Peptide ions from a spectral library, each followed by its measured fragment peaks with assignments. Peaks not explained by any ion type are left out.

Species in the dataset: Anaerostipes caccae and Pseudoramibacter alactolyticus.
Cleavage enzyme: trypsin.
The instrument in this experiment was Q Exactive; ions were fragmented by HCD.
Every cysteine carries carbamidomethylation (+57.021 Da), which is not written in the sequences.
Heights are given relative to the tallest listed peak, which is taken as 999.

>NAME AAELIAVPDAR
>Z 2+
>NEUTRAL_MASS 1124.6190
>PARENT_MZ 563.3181
1. mass_to_charge = 84.045 | abundance = 70 | ion = imm. E-H2O
2. mass_to_charge = 86.097 | abundance = 999 | ion = imm. L/I
3. mass_to_charge = 102.055 | abundance = 65 | ion = imm. E
4. mass_to_charge = 115.087 | abundance = 93 | ion = a2
5. mass_to_charge = 143.081 | abundance = 298 | ion = b2
6. mass_to_charge = 157.133 | abundance = 33 | ion = IA-CO internal
7. mass_to_charge = 171.113 | abundance = 21 | ion = AV internal
8. mass_to_charge = 175.119 | abundance = 73 | ion = y1
9. mass_to_charge = 185.129 | abundance = 41 | ion = IA internal
10. mass_to_charge = 197.128 | abundance = 28 | ion = VP internal
11. mass_to_charge = 199.180 | abundance = 83 | ion = LI-CO internal
12. mass_to_charge = 201.087 | abundance = 32 | ion = AE internal
13. mass_to_charge = 213.087 | abundance = 22 | ion = PD internal
14. mass_to_charge = 215.139 | abundance = 54 | ion = EL-CO internal
15. mass_to_charge = 227.175 | abundance = 34 | ion = LI internal
16. mass_to_charge = 243.134 | abundance = 51 | ion = EL internal
17. mass_to_charge = 246.156 | abundance = 285 | ion = y2
18. mass_to_charge = 270.147 | abundance = 60 | ion = y5-H2O^2
19. mass_to_charge = 272.123 | abundance = 271 | ion = b3
20. mass_to_charge = 314.171 | abundance = 23 | ion = AEL internal
21. mass_to_charge = 357.212 | abundance = 42 | ion = a4
22. mass_to_charge = 385.207 | abundance = 93 | ion = b4
23. mass_to_charge = 441.206 | abundance = 58 | ion = y4-NH3
24. mass_to_charge = 458.236 | abundance = 149 | ion = y4
25. mass_to_charge = 557.304 | abundance = 94 | ion = y5
26. mass_to_charge = 628.341 | abundance = 320 | ion = y6
27. mass_to_charge = 741.425 | abundance = 205 | ion = y7
28. mass_to_charge = 854.503 | abundance = 50 | ion = y8
Confidence: confident, 99%

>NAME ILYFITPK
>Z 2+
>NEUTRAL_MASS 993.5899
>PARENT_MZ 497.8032
1. mass_to_charge = 70.066 | abundance = 52 | ion = imm. P
2. mass_to_charge = 74.061 | abundance = 23 | ion = imm. T
3. mass_to_charge = 84.081 | abundance = 76 | ion = imm. K-NH3
4. mass_to_charge = 86.097 | abundance = 999 | ion = imm. L/I
5. mass_to_charge = 120.081 | abundance = 147 | ion = imm. F
6. mass_to_charge = 129.102 | abundance = 86 | ion = y1-H2O
7. mass_to_charge = 130.086 | abundance = 22 | ion = y1-NH3
8. mass_to_charge = 136.076 | abundance = 108 | ion = imm. Y
9. mass_to_charge = 147.113 | abundance = 73 | ion = y1
10. mass_to_charge = 187.144 | abundance = 21 | ion = IT-CO internal
11. mass_to_charge = 199.181 | abundance = 227 | ion = a2
12. mass_to_charge = 215.140 | abundance = 30 | ion = IT internal
13. mass_to_charge = 226.155 | abundance = 25 | ion = y2-H2O
14. mass_to_charge = 227.175 | abundance = 80 | ion = b2
15. mass_to_charge = 233.165 | abundance = 57 | ion = FI-CO internal
16. mass_to_charge = 244.166 | abundance = 181 | ion = y2
17. mass_to_charge = 249.161 | abundance = 23 | ion = LY-CO internal
18. mass_to_charge = 261.160 | abundance = 24 | ion = FI internal
19. mass_to_charge = 277.157 | abundance = 14 | ion = LY internal
20. mass_to_charge = 283.144 | abundance = 40 | ion = YF-CO internal
21. mass_to_charge = 311.141 | abundance = 78 | ion = YF internal
22. mass_to_charge = 345.214 | abundance = 81 | ion = y3
23. mass_to_charge = 362.207 | abundance = 13 | ion = FIT internal
24. mass_to_charge = 424.221 | abundance = 29 | ion = LYF internal
25. mass_to_charge = 458.295 | abundance = 20 | ion = y4
26. mass_to_charge = 525.269 | abundance = 33 | ion = YFIT internal
27. mass_to_charge = 605.369 | abundance = 61 | ion = y5
28. mass_to_charge = 768.430 | abundance = 122 | ion = y6
29. mass_to_charge = 881.509 | abundance = 43 | ion = y7
Confidence: confident, 99%

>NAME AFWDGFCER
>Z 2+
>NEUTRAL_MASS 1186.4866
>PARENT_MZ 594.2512
1. mass_to_charge = 84.045 | abundance = 60 | ion = imm. E-H2O
2. mass_to_charge = 102.055 | abundance = 49 | ion = imm. E
3. mass_to_charge = 112.087 | abundance = 20 | ion = imm. R-NH3
4. mass_to_charge = 120.081 | abundance = 964 | ion = imm. F
5. mass_to_charge = 133.043 | abundance = 31 | ion = imm. C(cam)
6. mass_to_charge = 158.093 | abundance = 32 | ion = y1-NH3
7. mass_to_charge = 159.091 | abundance = 999 | ion = imm. W
8. mass_to_charge = 175.119 | abundance = 189 | ion = y1
9. mass_to_charge = 191.118 | abundance = 746 | ion = a2
10. mass_to_charge = 219.113 | abundance = 126 | ion = b2
11. mass_to_charge = 287.134 | abundance = 36 | ion = y2-NH3
12. mass_to_charge = 290.080 | abundance = 34 | ion = CE internal
13. mass_to_charge = 302.112 | abundance = 58 | ion = WD internal
14. mass_to_charge = 304.161 | abundance = 31 | ion = y2
15. mass_to_charge = 306.160 | abundance = 54 | ion = FW-CO internal
16. mass_to_charge = 320.124 | abundance = 24 | ion = DGF internal
17. mass_to_charge = 334.154 | abundance = 53 | ion = FW internal
18. mass_to_charge = 405.187 | abundance = 19 | ion = b3
19. mass_to_charge = 447.164 | abundance = 39 | ion = y3-NH3
20. mass_to_charge = 464.191 | abundance = 115 | ion = y3
21. mass_to_charge = 476.193 | abundance = 28 | ion = y7-H2O^2
22. mass_to_charge = 476.685 | abundance = 107 | ion = y7-NH3^2
23. mass_to_charge = 611.255 | abundance = 83 | ion = y4
24. mass_to_charge = 668.280 | abundance = 773 | ion = y5
25. mass_to_charge = 765.295 | abundance = 31 | ion = y6-H2O
26. mass_to_charge = 766.281 | abundance = 28 | ion = y6-NH3
27. mass_to_charge = 783.307 | abundance = 729 | ion = y6
28. mass_to_charge = 951.369 | abundance = 41 | ion = y7-H2O
29. mass_to_charge = 952.357 | abundance = 29 | ion = y7-NH3
30. mass_to_charge = 969.389 | abundance = 546 | ion = y7
Confidence: confident, 99%